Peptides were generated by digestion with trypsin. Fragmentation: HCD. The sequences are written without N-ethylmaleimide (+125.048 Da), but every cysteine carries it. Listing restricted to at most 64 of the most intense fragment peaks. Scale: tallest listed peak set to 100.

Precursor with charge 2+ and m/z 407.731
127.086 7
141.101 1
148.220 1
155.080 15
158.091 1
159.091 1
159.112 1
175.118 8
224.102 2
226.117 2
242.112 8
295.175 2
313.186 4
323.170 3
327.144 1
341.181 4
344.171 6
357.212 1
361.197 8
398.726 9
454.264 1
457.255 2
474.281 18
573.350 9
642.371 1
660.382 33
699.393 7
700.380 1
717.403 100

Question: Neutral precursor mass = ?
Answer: 813.447 Da, calculated as (m/z − 1.00728) × 2.

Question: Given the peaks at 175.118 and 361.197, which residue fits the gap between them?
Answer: The interval measures 186.079 and matches tryptophan (W), residue mass 186.079.

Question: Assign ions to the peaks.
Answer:
717.403: y6
660.382: y5
474.281: y3
155.080: b2
573.350: y4
398.726: precursor-H2O(2+)
175.118: y1
242.112: b3
361.197: y2
699.393: y6-H2O
127.086: a2
344.171: y2-NH3
341.181: b4
313.186: a4
323.170: b4-H2O
224.102: b3-H2O
457.255: y3-NH3
159.091: immonium W
642.371: y5-H2O
700.380: y6-NH3
357.212: internal GSVI
158.091: y1-NH3
454.264: b5

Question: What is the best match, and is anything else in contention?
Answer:
1) PGSVIWR | secure, 99%

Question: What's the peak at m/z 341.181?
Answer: At m/z 341.181: b4, corresponding to the first 4 residues (PGSV), charge 1+.

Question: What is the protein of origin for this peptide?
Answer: Fimbrin (FGENESH: predicted gene_16.53, A0A0K3CV51, Rhodotorula toruloides), residues 480 to 486 (not unique: other genes encoding it, 1).

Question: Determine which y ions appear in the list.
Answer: y1, y2, y3, y4, y5 and y6.